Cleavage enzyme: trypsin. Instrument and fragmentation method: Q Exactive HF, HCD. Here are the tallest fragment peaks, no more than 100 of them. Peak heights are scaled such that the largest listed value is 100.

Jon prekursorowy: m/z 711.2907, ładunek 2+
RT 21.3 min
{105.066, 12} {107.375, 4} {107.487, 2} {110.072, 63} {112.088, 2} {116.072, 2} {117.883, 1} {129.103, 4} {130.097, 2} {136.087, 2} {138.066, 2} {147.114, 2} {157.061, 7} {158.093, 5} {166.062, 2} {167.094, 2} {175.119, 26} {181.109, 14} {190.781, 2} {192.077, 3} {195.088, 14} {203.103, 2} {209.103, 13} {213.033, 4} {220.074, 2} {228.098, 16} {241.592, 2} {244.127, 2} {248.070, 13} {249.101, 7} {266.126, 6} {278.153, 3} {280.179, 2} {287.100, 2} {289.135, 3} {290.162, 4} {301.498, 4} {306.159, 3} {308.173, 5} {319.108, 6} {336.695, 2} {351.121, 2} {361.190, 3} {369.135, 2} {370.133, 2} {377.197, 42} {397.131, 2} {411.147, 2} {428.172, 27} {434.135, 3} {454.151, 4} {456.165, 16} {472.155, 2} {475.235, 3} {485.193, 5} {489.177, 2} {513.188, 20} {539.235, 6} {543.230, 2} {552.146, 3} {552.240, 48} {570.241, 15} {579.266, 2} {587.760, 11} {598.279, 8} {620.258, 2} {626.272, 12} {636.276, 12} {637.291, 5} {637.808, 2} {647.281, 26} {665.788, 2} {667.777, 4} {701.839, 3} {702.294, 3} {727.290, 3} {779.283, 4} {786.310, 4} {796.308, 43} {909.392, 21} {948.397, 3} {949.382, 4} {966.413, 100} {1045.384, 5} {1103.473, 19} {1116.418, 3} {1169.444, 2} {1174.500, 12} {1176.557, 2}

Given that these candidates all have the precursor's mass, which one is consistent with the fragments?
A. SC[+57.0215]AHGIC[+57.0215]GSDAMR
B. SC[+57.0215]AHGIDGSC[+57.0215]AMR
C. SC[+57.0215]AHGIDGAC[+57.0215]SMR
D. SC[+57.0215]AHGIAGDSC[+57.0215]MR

Select A (SC[+57.0215]AHGIC[+57.0215]GSDAMR). Series b and y, matched ions: 20 for A, 18 for B, 16 for C and 16 for D.

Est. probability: 99%
Explained peaks:
175.119: y1
306.159: y2
377.197: y3
636.276: y6
796.308: y7
909.392: y8
966.413: y9
1103.473: y10
552.240: y10²⁺
1174.500: y11
587.760: y11²⁺
667.777: y12²⁺
248.070: b2
319.108: b3
456.165: b4
513.188: b5
626.272: b6
786.310: b7
1045.384: b10
1116.418: b11
158.093: y1-NH3
289.135: y2-NH3
779.283: y7-NH3
948.397: y9-H2O
949.382: y9-NH3
543.230: y10-H2O²⁺
220.074: a2
428.172: a4
485.193: a5
598.279: a6
167.094: internal HG-CO
181.109: internal AH-CO
195.088: internal HG
209.103: internal AH
266.126: internal AHG
308.173: internal HGI
369.135: internal C[+57.0215]AH
110.072: immonium H
112.088: immonium R-NH3